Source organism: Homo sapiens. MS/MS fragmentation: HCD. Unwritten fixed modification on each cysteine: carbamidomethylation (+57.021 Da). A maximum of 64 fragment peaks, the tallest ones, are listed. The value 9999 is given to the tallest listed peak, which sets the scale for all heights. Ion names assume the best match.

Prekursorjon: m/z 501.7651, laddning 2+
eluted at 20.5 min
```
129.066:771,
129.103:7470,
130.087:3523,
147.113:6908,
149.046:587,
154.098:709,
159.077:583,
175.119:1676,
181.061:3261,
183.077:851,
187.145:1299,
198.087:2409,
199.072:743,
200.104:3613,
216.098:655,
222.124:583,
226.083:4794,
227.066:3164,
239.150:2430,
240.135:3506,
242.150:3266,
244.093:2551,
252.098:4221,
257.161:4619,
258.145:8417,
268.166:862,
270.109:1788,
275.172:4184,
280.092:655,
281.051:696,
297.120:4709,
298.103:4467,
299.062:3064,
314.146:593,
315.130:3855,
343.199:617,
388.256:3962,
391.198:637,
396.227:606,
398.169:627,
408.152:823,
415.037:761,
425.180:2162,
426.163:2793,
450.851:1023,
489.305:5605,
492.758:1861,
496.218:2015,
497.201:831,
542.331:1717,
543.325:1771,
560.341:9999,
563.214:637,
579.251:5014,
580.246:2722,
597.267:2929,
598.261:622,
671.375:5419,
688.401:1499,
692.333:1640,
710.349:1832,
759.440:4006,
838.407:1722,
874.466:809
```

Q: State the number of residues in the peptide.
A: 9 residues long.

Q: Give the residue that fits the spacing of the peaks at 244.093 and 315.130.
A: With a residue mass of 71.037, alanine (A) matches the gap of 71.037.

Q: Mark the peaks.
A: 560.341 -> y5; 258.145 -> y2-NH3; 129.103 -> y1-H2O; 147.113 -> y1; 489.305 -> y4; 671.375 -> y6-NH3; 226.083 -> b2-H2O; 297.120 -> b3-H2O; 257.161 -> y2-H2O; 298.103 -> b3-NH3; 275.172 -> y2; 759.440 -> y7; 388.256 -> y3; 315.130 -> b3; 200.104 -> AQ internal; 130.087 -> y1-NH3; 242.150 -> LQ internal; 227.066 -> b2-NH3; 597.267 -> b6-H2O; 426.163 -> b4-NH3; 244.093 -> b2; 425.180 -> b4-H2O; 496.218 -> b5-H2O; 492.758 -> prec-H2O^2+; 710.349 -> b7-H2O; 838.407 -> b8-H2O; 542.331 -> y5-H2O; 688.401 -> y6; 497.201 -> b5-NH3; 874.466 -> y8; 216.098 -> a2; 343.199 -> TLQ internal

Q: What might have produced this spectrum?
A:
1) QDAQATLQK: 99%

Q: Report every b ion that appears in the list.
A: b2 and b3.

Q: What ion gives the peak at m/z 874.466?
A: m/z 874.466, ion y8, the last 8 residues (DAQATLQK), charge 1+.

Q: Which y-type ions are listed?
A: y1, y2, y3, y4, y5, y6, y7 and y8.